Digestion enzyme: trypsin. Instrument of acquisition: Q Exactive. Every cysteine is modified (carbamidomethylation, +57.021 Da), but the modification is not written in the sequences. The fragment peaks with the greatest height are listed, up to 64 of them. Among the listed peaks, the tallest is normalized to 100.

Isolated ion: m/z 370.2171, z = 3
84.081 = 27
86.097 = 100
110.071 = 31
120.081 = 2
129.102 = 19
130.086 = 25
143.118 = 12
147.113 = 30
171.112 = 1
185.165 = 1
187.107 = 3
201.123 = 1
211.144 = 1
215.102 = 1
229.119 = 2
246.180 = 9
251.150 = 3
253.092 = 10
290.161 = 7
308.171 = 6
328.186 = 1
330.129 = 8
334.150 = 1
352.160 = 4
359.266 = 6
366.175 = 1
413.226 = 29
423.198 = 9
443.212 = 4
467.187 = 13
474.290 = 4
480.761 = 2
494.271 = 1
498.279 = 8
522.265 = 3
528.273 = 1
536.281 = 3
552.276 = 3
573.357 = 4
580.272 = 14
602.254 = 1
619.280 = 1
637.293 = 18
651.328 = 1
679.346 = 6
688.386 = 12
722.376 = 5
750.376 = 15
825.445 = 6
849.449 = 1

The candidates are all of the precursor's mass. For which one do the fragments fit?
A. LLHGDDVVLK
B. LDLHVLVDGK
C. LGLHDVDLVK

Answer C: LGLHDVDLVK.

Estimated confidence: 99%
Marked peaks:
86.10  imm(L/I)
110.07  imm(H)
147.11  y(1)
413.23  y(7)^2
84.08  imm(K-NH3)
130.09  y(1)-NH3
129.10  y(1)-H2O
750.38  b(7)
467.19  internal HDVD
143.12  a(2)
688.39  y(6)
253.09  internal HD
246.18  y(2)
423.20  internal GLHD
330.13  internal DVD
498.28  y(9)^2
308.17  internal GLH
825.45  y(7)
359.27  y(3)
474.29  y(4)
443.21  internal DVDL
573.36  y(5)
352.16  internal HDV
187.11  internal DV-CO
536.28  b(5)
251.15  internal LH
229.12  internal DL
366.18  internal LHD
171.11  b(2)
215.10  internal DV
328.19  internal VDL
201.12  internal DL-CO